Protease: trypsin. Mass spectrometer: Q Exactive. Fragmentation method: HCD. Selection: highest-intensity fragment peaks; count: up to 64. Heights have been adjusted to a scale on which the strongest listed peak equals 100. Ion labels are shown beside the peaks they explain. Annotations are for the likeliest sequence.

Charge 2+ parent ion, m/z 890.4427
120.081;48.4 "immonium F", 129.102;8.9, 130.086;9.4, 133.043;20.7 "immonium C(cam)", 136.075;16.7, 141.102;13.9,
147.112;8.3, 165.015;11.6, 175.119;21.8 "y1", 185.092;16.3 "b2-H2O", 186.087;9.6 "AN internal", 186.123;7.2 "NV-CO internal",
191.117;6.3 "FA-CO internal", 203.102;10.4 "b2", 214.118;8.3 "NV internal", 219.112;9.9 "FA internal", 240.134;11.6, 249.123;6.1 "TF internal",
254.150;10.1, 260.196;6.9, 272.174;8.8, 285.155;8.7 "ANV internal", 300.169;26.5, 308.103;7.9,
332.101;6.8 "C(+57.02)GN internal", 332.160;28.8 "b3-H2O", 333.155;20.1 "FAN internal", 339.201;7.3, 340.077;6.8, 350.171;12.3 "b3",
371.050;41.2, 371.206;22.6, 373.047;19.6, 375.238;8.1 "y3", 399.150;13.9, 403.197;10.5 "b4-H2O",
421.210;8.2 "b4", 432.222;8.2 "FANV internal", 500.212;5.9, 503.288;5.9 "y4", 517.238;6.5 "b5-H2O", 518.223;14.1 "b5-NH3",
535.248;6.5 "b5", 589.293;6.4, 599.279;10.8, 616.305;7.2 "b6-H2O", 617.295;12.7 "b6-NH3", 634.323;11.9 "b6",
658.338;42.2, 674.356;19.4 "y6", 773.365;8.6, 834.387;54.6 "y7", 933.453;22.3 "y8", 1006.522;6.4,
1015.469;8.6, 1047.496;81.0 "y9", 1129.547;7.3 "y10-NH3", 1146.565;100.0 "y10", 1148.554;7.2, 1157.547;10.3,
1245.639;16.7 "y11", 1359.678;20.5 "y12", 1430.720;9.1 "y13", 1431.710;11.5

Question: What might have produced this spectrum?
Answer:
* TTFANVVNVC(+57.02)GNQSIR - near certain

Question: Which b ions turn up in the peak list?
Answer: b2, b3, b4, b5 and b6.

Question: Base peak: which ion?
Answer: The peak at m/z 1146.565 is assigned to y10, which represents the last 10 residues (VNVCGNQSIR), charge 1+.